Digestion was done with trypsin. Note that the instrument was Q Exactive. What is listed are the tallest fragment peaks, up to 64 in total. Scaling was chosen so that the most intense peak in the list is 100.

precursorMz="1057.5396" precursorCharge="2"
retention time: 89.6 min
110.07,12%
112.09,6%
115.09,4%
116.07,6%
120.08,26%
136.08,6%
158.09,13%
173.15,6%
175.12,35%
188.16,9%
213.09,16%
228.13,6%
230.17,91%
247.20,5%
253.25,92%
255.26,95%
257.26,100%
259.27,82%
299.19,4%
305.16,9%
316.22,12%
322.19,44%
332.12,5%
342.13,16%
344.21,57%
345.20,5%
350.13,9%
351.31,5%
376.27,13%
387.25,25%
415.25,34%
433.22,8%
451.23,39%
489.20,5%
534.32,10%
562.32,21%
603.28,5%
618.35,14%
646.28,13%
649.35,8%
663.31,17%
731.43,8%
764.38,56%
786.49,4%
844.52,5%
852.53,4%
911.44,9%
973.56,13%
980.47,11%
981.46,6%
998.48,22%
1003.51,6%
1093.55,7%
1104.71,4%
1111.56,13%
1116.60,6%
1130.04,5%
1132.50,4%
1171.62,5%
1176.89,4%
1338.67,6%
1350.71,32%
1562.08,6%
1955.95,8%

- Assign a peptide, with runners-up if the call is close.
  {"(tmt)-NAFSDFSLLNLPDEFR": "very strong"}

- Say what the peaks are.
  112.09 -> imm. R-17 | 120.08 -> imm. F | 158.09 -> y1-17 | 175.12 -> y1 | 213.09 -> internal PD | 228.13 -> internal LN | 230.17 -> intact tag | 305.16 -> y2-17 | 316.22 -> a1 | 322.19 -> y2 | 332.12 -> internal FSD-18 | 342.13 -> internal PDE | 344.21 -> b1 | 350.13 -> internal FSD | 387.25 -> a2 | 415.25 -> b2 | 433.22 -> y3-18 | 451.23 -> y3 | 489.20 -> internal PDEF | 534.32 -> a3 | 562.32 -> b3 | 646.28 -> y5-17 | 649.35 -> b4 | 663.31 -> y5 | 764.38 -> b5 | 911.44 -> b6 | 980.47 -> b7-18 | 981.46 -> b7-17 | 998.48 -> b7 | 1003.51 -> y8 | 1093.55 -> b8-18 | 1111.56 -> b8 | 1116.60 -> y9 | 1350.71 -> y11